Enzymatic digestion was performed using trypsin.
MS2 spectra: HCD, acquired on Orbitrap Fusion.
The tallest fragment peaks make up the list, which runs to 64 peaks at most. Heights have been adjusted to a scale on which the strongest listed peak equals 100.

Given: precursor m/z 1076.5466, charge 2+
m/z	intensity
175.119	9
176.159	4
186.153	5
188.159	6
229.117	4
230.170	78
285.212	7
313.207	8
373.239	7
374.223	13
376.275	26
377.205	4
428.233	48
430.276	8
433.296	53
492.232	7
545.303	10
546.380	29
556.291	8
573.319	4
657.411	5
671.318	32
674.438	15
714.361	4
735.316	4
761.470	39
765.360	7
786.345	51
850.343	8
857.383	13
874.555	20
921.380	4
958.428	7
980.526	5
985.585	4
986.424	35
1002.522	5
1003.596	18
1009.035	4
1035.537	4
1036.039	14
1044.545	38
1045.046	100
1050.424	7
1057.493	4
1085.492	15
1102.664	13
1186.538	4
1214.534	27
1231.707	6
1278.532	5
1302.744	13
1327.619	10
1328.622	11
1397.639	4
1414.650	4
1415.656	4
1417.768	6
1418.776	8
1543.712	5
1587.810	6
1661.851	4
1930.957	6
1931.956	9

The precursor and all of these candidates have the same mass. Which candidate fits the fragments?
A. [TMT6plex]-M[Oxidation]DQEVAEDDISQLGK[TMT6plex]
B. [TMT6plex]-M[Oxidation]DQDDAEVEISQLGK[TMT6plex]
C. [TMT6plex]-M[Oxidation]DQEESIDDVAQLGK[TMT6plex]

The answer is B, [TMT6plex]-M[Oxidation]DQDDAEVEISQLGK[TMT6plex]. Per candidate, the matched b and y ions number 9 for A, 18 for B and 6 for C.

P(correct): 99%
Matched peaks: y1 (376.275), y2 (433.296), y3 (546.380), y4 (674.438), y5 (761.470), y6 (874.555), y7 (1003.596), y8 (1102.664), y9 (1231.707), y10 (1302.744), y11 (1417.768), b1 (377.205), b2 (492.232), b4 (735.316), b5 (850.343), b6 (921.380), b7 (1050.424), b9 (1278.532), y4-NH3 (657.411), y7-H2O (985.585), b2-CH4SO (428.233), b3-CH4SO (556.291), b4-CH4SO (671.318), b5-CH4SO (786.345), b6-CH4SO (857.383), b7-CH4SO (986.424), b8-CH4SO (1085.492), b9-CH4SO (1214.534), b10-CH4SO (1327.619), b11-CH4SO (1414.650), p-CH4SO^2 (1044.545), whole tag (230.170), b10-CH4SO M+1 (1328.622), b11-CH4SO M+1 (1415.656), y11 M+1 (1418.776)